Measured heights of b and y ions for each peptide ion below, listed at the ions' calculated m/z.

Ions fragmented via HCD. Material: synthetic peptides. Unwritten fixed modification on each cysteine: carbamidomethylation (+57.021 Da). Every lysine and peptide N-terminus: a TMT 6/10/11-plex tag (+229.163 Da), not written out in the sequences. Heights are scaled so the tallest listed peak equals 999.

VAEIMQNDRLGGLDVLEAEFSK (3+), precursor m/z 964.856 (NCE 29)
329.239 400 b1
376.276 599 y1
463.308 200 y2
529.318 200 b3
610.376 400 y3
642.402 200 b4
810.456 400 y5
871.459 999 b14²⁺
881.999 599 y14²⁺
939.498 200 y6
1042.056 400 b17²⁺
1130.571 400 b8
1142.096 200 b19²⁺
1151.651 599 y8
1282.665 599 y21²⁺

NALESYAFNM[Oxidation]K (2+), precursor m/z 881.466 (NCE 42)
344.213 969 b1
376.276 380 y1
415.250 999 b2
523.311 20 y2
528.334 529 b3
637.354 20 y3
657.377 579 b4
744.409 400 b5
907.472 220 b6
978.509 220 b7
1125.578 70 b8
1239.621 40 b9

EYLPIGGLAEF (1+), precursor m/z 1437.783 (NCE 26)
359.213 60 b1
522.276 230 b2
593.293 20 y6
635.360 999 b3
732.413 110 b4
803.430 569 y8
845.497 490 b5
902.518 200 b6
916.514 100 y9
959.540 190 b7
1072.624 460 b8
1079.577 40 y10
1143.661 370 b9
1272.704 569 b10

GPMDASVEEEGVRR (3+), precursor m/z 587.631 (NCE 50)
175.119 699 y1
244.159 100 y4²⁺
287.192 480 b1
308.680 40 y5²⁺
373.201 20 y6²⁺
384.244 80 b2
437.723 10 y7²⁺
515.285 230 b3
530.773 10 y9²⁺
566.291 40 y10²⁺
616.353 20 y5
630.312 999 b4
701.349 190 b5
745.395 20 y6
788.381 140 b6
874.438 10 y7
887.449 20 b7

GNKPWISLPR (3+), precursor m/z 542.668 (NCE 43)
175.119 549 y1
272.172 480 y2
287.192 180 b1
379.750 919 b3²⁺
385.256 120 y3
401.235 230 b2
428.276 130 b4²⁺
472.288 370 y4
521.316 999 b5²⁺
577.858 480 b6²⁺
585.372 240 y5
613.385 130 y8²⁺
621.374 559 b7²⁺
670.406 60 y9²⁺
677.916 60 b8²⁺
726.442 90 b9²⁺
758.492 30 b3
771.451 130 y6
868.504 549 y7
1041.625 40 b5
1154.709 20 b6